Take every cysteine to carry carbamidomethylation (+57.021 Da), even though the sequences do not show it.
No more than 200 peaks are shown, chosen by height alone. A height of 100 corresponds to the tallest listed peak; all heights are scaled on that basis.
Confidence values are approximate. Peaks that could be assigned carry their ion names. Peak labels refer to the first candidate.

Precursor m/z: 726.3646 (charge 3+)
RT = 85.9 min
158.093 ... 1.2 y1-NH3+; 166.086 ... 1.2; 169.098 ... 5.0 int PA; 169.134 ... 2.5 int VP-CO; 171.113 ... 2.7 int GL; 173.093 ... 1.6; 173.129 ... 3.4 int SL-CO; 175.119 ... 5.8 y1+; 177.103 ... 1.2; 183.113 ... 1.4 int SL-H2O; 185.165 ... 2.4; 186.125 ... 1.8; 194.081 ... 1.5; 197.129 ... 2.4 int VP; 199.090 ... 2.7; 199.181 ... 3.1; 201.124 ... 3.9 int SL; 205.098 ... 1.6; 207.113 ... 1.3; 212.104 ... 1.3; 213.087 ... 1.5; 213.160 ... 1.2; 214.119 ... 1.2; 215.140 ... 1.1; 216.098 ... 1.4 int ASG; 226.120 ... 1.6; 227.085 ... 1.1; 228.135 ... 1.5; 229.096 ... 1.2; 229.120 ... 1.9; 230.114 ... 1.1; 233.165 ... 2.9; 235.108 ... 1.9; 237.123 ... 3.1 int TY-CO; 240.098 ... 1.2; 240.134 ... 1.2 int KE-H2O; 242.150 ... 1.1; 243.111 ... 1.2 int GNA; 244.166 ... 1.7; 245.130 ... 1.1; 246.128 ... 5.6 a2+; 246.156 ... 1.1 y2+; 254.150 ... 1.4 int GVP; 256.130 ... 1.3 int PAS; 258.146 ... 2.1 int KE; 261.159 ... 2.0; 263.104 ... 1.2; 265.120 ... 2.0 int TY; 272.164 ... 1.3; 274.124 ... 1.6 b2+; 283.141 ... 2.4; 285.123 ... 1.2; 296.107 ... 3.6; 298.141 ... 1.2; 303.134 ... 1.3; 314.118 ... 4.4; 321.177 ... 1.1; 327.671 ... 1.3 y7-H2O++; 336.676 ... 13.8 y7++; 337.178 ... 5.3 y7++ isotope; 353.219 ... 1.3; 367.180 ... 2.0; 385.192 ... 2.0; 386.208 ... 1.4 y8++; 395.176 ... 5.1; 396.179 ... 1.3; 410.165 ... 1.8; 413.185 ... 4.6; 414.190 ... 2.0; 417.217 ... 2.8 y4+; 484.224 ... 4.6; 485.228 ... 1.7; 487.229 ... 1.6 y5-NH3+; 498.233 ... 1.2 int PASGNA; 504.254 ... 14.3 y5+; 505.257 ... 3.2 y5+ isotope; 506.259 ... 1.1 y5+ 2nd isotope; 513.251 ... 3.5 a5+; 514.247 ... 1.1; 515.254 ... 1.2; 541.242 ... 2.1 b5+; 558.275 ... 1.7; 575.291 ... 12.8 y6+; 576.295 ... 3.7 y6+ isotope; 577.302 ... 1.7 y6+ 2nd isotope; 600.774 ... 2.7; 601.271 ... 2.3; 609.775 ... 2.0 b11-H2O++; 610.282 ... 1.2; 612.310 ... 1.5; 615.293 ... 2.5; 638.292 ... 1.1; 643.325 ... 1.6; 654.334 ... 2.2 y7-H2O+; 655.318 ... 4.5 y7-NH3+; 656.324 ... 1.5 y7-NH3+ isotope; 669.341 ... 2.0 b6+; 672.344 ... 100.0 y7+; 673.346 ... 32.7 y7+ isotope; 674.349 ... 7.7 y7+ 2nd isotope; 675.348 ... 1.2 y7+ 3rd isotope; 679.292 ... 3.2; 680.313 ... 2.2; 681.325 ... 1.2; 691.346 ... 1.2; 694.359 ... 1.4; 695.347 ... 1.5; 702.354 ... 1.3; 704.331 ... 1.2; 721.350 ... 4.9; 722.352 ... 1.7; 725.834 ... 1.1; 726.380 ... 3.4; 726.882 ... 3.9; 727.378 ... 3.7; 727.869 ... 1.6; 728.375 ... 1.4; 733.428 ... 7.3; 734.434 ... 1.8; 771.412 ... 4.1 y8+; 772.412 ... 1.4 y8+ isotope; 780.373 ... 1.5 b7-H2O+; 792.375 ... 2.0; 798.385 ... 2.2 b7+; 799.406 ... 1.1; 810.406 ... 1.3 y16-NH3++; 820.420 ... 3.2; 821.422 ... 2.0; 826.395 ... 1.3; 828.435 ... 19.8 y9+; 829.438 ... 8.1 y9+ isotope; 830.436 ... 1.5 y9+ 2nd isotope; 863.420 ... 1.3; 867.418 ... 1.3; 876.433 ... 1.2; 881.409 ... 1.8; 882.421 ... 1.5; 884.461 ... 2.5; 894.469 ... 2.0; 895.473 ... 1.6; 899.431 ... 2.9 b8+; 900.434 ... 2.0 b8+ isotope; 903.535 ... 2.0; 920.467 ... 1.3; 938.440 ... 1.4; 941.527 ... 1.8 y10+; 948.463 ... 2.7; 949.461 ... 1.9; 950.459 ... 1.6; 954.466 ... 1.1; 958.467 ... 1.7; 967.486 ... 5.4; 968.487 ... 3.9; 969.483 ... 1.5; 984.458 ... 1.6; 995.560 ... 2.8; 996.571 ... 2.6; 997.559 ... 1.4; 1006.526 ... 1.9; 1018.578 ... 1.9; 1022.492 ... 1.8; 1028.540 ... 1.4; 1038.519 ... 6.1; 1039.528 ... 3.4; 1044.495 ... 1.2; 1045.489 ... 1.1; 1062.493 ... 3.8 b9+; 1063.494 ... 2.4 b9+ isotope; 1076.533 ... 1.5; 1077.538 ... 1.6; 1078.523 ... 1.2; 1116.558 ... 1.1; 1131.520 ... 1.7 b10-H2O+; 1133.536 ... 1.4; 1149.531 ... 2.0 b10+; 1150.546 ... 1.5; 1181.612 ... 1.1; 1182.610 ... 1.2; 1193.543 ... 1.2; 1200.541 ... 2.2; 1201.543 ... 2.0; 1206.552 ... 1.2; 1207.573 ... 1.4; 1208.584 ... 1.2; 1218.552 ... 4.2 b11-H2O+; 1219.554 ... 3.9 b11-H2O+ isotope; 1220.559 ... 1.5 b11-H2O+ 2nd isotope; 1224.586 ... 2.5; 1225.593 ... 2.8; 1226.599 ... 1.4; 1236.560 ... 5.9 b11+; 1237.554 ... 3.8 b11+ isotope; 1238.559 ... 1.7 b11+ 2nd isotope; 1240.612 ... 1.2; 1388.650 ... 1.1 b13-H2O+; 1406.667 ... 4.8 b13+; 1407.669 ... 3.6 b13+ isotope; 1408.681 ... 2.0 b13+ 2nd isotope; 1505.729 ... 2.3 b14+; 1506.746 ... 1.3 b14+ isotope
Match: CLN(-17.03)GLKETYSSLGVPASGNAR (prob. 0.70) / another sequence or form (prob. 0.30)
Measured neutral mass: 2176.072 Da

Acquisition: Cleaved with trypsin. These spectra were measured on Q Exactive.